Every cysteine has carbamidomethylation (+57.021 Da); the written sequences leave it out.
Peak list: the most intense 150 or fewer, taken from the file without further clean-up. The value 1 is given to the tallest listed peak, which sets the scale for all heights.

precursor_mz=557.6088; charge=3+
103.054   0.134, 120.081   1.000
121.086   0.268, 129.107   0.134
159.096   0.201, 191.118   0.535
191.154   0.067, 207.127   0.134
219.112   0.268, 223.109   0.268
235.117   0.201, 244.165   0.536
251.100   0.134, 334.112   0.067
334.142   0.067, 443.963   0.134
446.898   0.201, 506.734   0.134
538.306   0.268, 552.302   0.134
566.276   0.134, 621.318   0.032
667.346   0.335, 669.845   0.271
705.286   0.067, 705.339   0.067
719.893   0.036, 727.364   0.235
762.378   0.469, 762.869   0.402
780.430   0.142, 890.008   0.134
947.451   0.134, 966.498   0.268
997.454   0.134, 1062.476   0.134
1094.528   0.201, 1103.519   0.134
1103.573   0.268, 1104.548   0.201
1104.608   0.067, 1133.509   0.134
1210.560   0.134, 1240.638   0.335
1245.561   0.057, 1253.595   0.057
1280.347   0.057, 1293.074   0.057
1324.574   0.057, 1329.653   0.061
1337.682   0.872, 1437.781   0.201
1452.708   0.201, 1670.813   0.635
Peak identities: Imm-F = 120.081 | Imm-F iso1 = 121.086 | a2 = 191.118 | b2 = 219.112 | int(PH) = 235.117 | y2 = 244.165 | b3 = 334.142 | y4 = 538.306 | int(HWLE) = 566.276 | y5 = 667.346 | b11-H2O++ = 705.339 | y12++ = 762.378 | b12++ = 762.869 | y6 = 780.430 | y7 = 966.498 | y8 = 1103.573 | b9 = 1133.509 | y9 = 1240.638 | y10 = 1337.682 | y11 = 1452.708 | precursor = 1670.813
Matches: {"FADPHHWLEFFPK": 0.99}
Modifications: none
Theoretical neutral mass: 1669.8041 Da
Share of listed intensity explained: 64%
Bond coverage: 11 of 12
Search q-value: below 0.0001
Measured neutral mass: 1669.805 Da
Residues the ladder does not order: none

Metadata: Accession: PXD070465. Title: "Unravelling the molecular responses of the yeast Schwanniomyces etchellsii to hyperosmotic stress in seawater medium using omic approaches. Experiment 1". The proteins had been digested by trypsin. The measurements were made on TripleTOF 6600+.